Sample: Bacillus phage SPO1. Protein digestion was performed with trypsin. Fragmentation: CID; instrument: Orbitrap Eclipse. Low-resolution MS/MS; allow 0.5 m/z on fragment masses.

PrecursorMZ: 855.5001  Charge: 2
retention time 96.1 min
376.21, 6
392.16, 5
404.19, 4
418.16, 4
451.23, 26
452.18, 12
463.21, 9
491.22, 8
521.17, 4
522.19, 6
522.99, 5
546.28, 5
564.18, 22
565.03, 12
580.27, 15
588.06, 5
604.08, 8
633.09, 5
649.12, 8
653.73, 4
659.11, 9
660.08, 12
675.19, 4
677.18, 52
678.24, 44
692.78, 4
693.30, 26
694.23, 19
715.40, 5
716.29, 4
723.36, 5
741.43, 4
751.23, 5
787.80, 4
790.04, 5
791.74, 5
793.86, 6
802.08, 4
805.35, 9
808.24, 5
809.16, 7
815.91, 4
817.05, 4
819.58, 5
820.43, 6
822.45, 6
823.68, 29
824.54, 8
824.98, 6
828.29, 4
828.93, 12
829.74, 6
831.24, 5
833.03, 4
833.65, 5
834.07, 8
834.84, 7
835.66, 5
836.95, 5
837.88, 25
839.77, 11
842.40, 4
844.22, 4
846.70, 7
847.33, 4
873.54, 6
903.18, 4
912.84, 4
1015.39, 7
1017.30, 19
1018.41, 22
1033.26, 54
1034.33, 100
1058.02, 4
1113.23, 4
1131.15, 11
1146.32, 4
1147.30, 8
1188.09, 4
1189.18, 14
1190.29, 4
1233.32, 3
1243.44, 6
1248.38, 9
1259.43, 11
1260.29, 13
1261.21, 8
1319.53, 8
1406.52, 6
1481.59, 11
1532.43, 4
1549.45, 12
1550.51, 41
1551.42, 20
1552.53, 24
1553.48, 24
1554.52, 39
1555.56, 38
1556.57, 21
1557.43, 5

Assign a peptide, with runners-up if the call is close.
[TMTpro]-SATLPQDIEK[TMTpro] [99%]

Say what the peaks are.
y_1 (451.23), y_2 (580.27), y_3 (693.30), y_4 (808.24), y_6 (1033.26), y_9++ (660.08), b_1 (392.16), b_2 (463.21), b_3 (564.18), b_4 (677.18), b_7 (1017.30), b_9 (1259.43), y_6-H2O (1015.39), b_3-H2O (546.28)